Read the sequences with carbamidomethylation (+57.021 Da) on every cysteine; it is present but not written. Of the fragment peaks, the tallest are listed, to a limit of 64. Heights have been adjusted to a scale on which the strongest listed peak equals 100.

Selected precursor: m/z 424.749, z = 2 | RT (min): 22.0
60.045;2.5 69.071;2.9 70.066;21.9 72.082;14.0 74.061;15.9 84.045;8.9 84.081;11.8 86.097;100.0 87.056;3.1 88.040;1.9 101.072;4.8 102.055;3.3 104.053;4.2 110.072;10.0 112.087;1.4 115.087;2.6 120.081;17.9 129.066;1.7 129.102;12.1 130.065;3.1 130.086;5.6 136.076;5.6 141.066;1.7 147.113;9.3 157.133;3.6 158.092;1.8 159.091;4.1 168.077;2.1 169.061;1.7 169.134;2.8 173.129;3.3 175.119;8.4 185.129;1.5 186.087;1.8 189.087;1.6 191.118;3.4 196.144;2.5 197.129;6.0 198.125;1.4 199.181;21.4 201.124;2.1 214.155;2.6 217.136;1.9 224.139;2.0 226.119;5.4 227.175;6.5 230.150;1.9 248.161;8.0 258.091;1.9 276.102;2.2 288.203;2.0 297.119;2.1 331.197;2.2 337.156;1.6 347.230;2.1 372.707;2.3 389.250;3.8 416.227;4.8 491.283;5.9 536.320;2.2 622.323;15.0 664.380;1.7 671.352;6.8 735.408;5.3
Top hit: ILMGSVTK
Probability: 99%
Modified residues: none
Chemical formula: C37H69N9O11S
Explained intensity: 59%
Measured neutral mass: 847.483 Da
Labelled peaks:
60.045 immonium S
72.082 immonium V
74.061 immonium T
84.081 immonium K-17
86.097 immonium L/I
104.053 immonium M
129.102 y1-18
130.086 y1-17
147.113 y1
173.129 int(VT-28)
199.181 a2
201.124 int(VT)
227.175 b2
230.150 y2-18
248.161 y2
258.091 int(MGS-18)
276.102 int(MGS)
347.230 y3
491.283 y5
622.323 y6
735.408 y7

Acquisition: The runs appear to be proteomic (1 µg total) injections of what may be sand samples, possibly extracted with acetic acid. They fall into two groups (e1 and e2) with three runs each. The digesting enzyme was trypsin. Fragment ions were generated by HCD.